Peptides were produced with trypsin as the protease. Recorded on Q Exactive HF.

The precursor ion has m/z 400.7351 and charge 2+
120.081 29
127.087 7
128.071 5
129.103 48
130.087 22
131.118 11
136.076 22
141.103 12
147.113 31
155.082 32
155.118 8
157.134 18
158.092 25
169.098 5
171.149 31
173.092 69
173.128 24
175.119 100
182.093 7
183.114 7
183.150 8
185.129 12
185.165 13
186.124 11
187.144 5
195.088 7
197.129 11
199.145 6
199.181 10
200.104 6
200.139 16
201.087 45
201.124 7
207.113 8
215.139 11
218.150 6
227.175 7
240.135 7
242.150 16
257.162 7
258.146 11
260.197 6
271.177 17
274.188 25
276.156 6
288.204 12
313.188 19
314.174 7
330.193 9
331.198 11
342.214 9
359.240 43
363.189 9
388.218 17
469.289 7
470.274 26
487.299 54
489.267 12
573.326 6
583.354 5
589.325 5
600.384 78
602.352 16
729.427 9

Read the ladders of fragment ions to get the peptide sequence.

The 2+ precursor at m/z 400.7351 corresponds to a neutral mass of 799.456 Da.

y ladder from the C-terminus, baseline water + proton = 19.018:
y1 175.119: +156.101 = R
y2 288.204: +113.085 = L/I
y3 359.240: +71.036 = A
y4 487.299: +128.059 = Q
y5 600.384: +113.085 = L/I
y6 729.427: +129.043 = E
The whole peptide (MH+) lies 71.04 above the last y ion, matching A

b series read N-terminus first; origin at a proton (1.007):
b2 201.087: +200.080 = a gap (could be A + E, in either order)
b3 314.174: +113.087 = L/I

The match is AELQALR (calculated mass 799.455 Da). Caveat: nothing in these steps tells L from I.

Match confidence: 99%
Labelled peaks:
mz,ion
175.119,y1
288.204,y2
359.240,y3
487.299,y4
600.384,y5
729.427,y6
201.087,b2
314.174,b3
158.092,y1-NH3
271.177,y2-NH3
342.214,y3-NH3
469.289,y4-H2O
470.274,y4-NH3
583.354,y5-NH3
173.092,a2
157.134,internal AL-CO
185.129,internal AL
200.104,internal QA
242.150,internal LQ
313.188,internal LQA